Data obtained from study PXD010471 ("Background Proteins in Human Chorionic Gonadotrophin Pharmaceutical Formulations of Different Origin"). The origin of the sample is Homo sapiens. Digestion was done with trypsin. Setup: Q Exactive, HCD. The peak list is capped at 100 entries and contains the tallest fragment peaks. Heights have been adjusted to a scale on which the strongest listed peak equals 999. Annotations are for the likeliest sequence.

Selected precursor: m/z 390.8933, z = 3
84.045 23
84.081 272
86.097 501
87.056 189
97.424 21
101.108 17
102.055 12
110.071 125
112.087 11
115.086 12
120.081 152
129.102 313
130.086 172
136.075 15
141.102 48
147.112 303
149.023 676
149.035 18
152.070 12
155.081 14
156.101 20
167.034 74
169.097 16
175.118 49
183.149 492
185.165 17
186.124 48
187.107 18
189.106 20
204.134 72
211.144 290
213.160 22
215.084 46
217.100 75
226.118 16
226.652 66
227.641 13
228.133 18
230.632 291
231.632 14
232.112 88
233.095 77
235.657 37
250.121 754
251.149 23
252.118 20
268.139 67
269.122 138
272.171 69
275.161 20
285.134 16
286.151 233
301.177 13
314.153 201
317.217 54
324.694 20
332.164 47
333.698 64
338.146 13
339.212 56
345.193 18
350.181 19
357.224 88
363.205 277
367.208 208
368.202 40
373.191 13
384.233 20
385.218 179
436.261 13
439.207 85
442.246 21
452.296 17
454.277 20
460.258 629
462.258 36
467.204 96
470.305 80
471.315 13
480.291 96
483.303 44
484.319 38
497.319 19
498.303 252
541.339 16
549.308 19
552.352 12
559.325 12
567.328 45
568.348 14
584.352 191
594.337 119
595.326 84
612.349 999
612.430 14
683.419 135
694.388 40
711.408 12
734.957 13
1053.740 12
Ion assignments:
y1 +K 147.112
y2 +C 250.121
y3 +L 363.205
y4 +P 460.258
y4++ 230.632
y5 +V 559.325
b2 +ER 286.151
b3 +V 385.218
b4 +L 498.303
b5 +N 612.349
b6 +V 711.408
y1-H2O 129.102
y1-NH3 130.086
y2-H2O 232.112
y2-NH3 233.095
y3-H2O 345.193
y4-H2O 442.246
b2-H2O 268.139
b2-NH3 269.122
b3-H2O 367.208
b4-H2O 480.291
b5-H2O 594.337
b6-NH3 694.388
a1 102.055
a3 357.224
a4 470.305
a5 584.352
a6 683.419
internal PL-CO 183.149
internal VL-CO 185.165
internal LC-CO 189.106
internal PL 211.144
internal VL 213.160
internal LC 217.100
internal LN 228.133
internal PLC 314.153
internal RVLN 483.303
imm E-H2O 84.045
imm K-NH3 84.081
imm L/I 86.097
imm N 87.056
imm K 101.108
imm R-NH3 112.087
Putative peptide: ERVLNVPLCK
Confidence in the match: very strong
Mods: none
Formula: C51H91N15O14S
Calculated mass: 1169.6591 Da
Precursor mass error: -0.8 ppm
Matched intensity: 75%
Bonds covered: 8 of 9
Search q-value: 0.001
Protein match: Folate receptor alpha (FOLR1, P15328)
Organism: Homo sapiens
Order not shown by the fragments: E1-R2